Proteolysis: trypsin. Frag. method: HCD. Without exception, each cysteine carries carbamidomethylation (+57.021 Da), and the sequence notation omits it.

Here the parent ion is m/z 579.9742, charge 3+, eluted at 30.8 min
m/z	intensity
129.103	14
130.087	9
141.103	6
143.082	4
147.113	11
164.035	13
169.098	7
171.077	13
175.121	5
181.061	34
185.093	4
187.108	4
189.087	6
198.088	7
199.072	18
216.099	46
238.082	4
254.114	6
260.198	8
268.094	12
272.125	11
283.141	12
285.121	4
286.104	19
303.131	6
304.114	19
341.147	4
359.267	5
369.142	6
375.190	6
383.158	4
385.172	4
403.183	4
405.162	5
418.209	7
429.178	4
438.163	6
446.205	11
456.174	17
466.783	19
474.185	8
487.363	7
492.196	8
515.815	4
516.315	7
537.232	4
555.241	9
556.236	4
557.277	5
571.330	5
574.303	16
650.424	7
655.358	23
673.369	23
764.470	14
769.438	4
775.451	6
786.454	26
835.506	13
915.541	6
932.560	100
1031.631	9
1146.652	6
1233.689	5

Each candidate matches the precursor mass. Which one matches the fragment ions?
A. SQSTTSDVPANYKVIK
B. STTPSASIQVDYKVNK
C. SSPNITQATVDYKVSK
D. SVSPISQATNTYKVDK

SQSTTSDVPANYKVIK, listed as A.

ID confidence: 99%
Fragment assignments: {"y1": 147.113, "y2": 260.198, "y3": 359.267, "y4": 487.363, "y5": 650.424, "y6": 764.470, "y7": 835.506, "y8": 932.560, "y8²⁺": 466.783, "y9": 1031.631, "y9²⁺": 516.315, "y10": 1146.652, "y11": 1233.689, "b2": 216.099, "b3": 303.131, "y1-H2O": 129.103, "y1-NH3": 130.087, "y8-NH3": 915.541, "b2-H2O": 198.088, "b2-NH3": 199.072, "b3-H2O": 285.121, "b3-NH3": 286.104, "precursor-NH3³⁺": 574.303, "int(PA-CO)": 141.103, "int(PA)": 169.098, "int(ST-H2O)": 171.077, "int(ST)": 189.087, "int(PAN)": 283.141, "int(TSD)": 304.114, "int(TSDV)": 403.183, "int(TTSD)": 405.162, "int(PANY)": 446.205, "int(PANYKV)": 673.369}